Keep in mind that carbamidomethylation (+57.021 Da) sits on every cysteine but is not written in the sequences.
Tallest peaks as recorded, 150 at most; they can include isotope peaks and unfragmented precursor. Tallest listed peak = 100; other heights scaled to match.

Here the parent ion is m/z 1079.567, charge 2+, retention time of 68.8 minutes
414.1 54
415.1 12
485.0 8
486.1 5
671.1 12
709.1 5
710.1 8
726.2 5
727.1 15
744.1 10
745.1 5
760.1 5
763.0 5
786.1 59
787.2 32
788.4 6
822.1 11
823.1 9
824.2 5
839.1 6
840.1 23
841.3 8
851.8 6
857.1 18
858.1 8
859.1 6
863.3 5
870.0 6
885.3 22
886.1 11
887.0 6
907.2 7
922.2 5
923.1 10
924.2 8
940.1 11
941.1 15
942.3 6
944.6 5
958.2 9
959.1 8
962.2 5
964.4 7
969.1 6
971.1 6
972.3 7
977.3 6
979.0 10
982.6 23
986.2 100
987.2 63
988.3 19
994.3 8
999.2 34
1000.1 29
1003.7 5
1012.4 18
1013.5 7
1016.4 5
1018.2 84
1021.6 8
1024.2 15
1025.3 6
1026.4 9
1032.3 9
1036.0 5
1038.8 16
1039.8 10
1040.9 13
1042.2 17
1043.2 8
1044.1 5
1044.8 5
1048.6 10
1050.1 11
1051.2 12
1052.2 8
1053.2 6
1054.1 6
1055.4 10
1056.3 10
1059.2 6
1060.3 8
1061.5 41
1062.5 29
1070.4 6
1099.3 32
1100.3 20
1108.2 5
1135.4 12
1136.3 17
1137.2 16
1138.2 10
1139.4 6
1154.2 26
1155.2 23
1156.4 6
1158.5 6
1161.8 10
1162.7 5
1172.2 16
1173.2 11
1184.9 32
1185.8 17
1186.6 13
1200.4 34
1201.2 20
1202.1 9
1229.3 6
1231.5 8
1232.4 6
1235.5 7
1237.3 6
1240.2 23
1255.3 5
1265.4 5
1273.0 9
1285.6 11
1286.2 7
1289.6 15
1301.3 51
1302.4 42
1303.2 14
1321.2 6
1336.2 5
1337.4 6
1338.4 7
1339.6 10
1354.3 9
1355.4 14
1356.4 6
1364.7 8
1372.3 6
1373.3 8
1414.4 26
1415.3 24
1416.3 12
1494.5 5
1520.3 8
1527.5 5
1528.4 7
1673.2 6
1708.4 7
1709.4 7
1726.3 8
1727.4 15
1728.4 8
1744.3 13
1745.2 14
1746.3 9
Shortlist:
#1 VDTNSNLLTTITVDDAAPGLK (prob. 99%)
Mods: none; Molecular formula: C92H156N24O35; Intensity explained: 42%
Peak identities: 414.1 -> y4 | 415.1 -> y4 M+1 | 485.0 -> y5 | 671.1 -> y7 | 726.2 -> b7-H2O | 727.1 -> b7-NH3 | 744.1 -> b7 | 745.1 -> b7 M+1 | 786.1 -> y8 | 787.2 -> y8 M+1 | 839.1 -> b8-H2O | 840.1 -> b8-NH3 | 841.3 -> b8-NH3 M+1 | 857.1 -> b8 | 858.1 -> b8 M+1 | 885.3 -> y9 | 886.1 -> y9 M+1 | 940.1 -> b9-H2O | 941.1 -> b9-NH3 | 942.3 -> b9-NH3 M+1 | 958.2 -> b9 | 986.2 -> y10 | 987.2 -> y10 M+1 | 1042.2 -> b10-NH3 | 1043.2 -> b10-NH3 M+1 | 1059.2 -> b10 | 1099.3 -> y11 | 1100.3 -> y11 M+1 | 1172.2 -> b11 | 1173.2 -> b11 M+1 | 1200.4 -> y12 | 1201.2 -> y12 M+1 | 1255.3 -> b12-H2O | 1301.3 -> y13 | 1302.4 -> y13 M+1 | 1355.4 -> b13-NH3 | 1356.4 -> b13-NH3 M+1 | 1372.3 -> b13 | 1414.4 -> y14 | 1415.3 -> y14 M+1 | 1527.5 -> y15

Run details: Enzyme: trypsin. Fragment ions were generated by CID. Fragment m/z values are accurate only to about 0.5.